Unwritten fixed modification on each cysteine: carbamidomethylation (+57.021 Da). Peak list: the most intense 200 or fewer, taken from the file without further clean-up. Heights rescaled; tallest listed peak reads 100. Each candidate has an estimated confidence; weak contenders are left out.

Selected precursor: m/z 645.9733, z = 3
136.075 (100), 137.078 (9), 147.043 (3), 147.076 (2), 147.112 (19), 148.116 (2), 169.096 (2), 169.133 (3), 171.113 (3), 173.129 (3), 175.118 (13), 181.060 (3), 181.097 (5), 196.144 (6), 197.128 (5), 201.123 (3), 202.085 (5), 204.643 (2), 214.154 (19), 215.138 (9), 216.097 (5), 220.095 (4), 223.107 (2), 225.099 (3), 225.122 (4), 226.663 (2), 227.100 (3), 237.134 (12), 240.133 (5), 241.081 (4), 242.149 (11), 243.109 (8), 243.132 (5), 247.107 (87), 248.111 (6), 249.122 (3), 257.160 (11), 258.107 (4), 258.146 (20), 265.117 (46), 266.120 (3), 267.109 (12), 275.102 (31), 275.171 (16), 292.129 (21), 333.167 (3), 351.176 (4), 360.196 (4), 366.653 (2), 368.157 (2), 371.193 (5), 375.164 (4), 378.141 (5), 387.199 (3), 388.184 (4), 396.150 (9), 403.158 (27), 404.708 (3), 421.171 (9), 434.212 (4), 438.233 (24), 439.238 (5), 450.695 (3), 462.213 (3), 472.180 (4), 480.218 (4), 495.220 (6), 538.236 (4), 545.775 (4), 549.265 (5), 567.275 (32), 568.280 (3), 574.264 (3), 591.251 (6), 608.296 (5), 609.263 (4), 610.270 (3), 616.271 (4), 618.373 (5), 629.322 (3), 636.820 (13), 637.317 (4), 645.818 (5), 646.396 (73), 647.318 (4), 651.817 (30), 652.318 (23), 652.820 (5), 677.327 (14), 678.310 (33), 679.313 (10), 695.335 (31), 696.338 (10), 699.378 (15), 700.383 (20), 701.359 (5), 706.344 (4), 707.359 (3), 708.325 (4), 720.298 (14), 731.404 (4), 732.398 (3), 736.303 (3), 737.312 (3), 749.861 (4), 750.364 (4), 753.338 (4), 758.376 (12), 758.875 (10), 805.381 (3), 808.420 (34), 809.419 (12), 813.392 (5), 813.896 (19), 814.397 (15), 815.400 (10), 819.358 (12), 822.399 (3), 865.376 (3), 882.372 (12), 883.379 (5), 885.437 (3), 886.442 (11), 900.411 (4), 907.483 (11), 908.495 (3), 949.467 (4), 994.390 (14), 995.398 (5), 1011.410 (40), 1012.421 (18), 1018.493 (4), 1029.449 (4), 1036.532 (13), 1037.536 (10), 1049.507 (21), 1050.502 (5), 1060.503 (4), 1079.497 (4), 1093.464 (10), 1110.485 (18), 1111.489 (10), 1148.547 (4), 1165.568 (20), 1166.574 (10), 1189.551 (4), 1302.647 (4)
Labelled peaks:
- 147.11: y1 +K
- 275.17: y2 +Q
- 438.23: y3 +Y
- 567.28: y4 +E
- 695.34: y5 +Q
- 808.42: y6 +L
- 404.71: y6(2+)
- 907.48: y7 +V
- 1036.53: y8 +E
- 1165.57: y9 +E
- 1302.65: y10 +H
- 651.82: y10(2+)
- 701.36: y11(2+) +V
- 758.38: y12(2+) +N
- 822.40: y13(2+) +Q
- 421.17: b3 +EYQ
- 450.70: b7(2+)
- 257.16: y2-H2O
- 258.15: y2-NH3
- 549.27: y4-H2O
- 677.33: y5-H2O
- 678.31: y5-NH3
- 1148.55: y9-NH3
- 749.86: y12-NH3(2+)
- 813.39: y13-H2O(2+)
- 813.90: y13-NH3(2+)
- 275.10: b2-H2O
- 403.16: b3-H2O
- 616.27: b5-H2O
- 753.34: b6-H2O
- 882.37: b7-H2O
- 1011.41: b8-H2O
- 1110.49: b9-H2O
- 265.12: a2
- 214.15: int LQ-CO
- 237.13: int VH
- 242.15: int LQ
- 243.11: int QN
- 258.11: int QE
- 267.11: int HE
- 292.13: int YQ
- 351.18: int NVH
- 371.19: int LQE
- 378.14: int HEE-H2O
- 396.15: int HEE
- 480.22: int NVHE
- 495.22: int VHEE
- 136.08: immonium Y
- 137.08: immonium Y+i
- 148.12: y1+i
- 266.12: a2+i
- 439.24: y3+i
- 568.28: y4+i
- 652.32: y10(2+)+i
- 652.82: y10(2+)+2i
- 679.31: y5-NH3+i
- 696.34: y5+i
- 750.36: y12-NH3(2+)+i
- 758.88: y12(2+)+i
- 809.42: y6+i
- 814.40: y13-NH3(2+)+i
- 883.38: b7-H2O+i
- 1012.42: b8-H2O+i
- 1037.54: y8+i
- 1111.49: b9-H2O+i
- 1166.57: y9+i
Peptide matches:
1. EYQNVHEEVLQEYQK | 99%
Modified residues: none | Formula: C85H126N22O30 | Monoisotopic mass: 1934.9010 Da | Matched intensity: 62% | Backbone bonds with an ion: 13 of 14 | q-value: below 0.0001 | Protein match: RNA polymerase II elongation factor ELL2 (Ell2, Q3UKU1) | Organism: Mus musculus | Precursor neutral mass: 1934.898 Da | Stretches of unproven order: E1-Y2

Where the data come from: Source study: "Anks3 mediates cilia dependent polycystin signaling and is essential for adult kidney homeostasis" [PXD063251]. Sample source (organism): Mus musculus. Anti-Anks3 immunoprecipitation with Protein G magnetic beads; SDS-PAGE, 75 kDa band excised, in-gel reduction, alkylation and trypsin digestion; nanoACQUITY C18 nanoLC, Orbitrap HCD MS/MS, label-free quantitation, triplicate injections. Enzyme used for proteolysis: trypsin. The measurements were made on Q Exactive Plus.